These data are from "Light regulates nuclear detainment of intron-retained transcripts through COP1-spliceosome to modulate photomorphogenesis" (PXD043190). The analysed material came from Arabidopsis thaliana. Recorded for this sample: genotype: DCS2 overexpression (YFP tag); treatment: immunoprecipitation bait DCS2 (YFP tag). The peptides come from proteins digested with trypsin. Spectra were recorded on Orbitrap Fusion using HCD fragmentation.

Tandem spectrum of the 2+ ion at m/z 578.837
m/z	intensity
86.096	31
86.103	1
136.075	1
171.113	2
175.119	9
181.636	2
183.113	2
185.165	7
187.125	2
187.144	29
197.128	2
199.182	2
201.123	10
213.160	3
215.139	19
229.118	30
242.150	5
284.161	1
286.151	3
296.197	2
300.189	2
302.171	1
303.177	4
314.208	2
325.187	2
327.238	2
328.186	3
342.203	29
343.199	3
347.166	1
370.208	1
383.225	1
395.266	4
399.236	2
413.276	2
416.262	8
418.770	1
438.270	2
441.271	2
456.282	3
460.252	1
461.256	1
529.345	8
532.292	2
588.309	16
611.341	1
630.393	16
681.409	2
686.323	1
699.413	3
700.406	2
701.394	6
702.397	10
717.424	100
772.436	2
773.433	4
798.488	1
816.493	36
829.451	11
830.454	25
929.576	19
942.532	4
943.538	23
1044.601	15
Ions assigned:
- 175.119: y1 +R
- 347.166: y3 +GD
- 460.252: y4 +L
- 588.309: y6 +GA
- 701.394: y7 +I
- 772.436: y8 +A
- 829.451: y9 +G
- 942.532: y10 +L
- 215.139: b2 +TL
- 456.282: b5 +LGA
- 197.128: b2-H2O
- 438.270: b5-H2O
- 187.144: a2
- 242.150: internal-LGA
- 86.096: immonium L/I
Proposed sequence: TLLGAIGALGDR [almost certain, 99%]
Mods: none | Elemental formula: C50H89N15O16 | Cleavages seen: 8 of 11 | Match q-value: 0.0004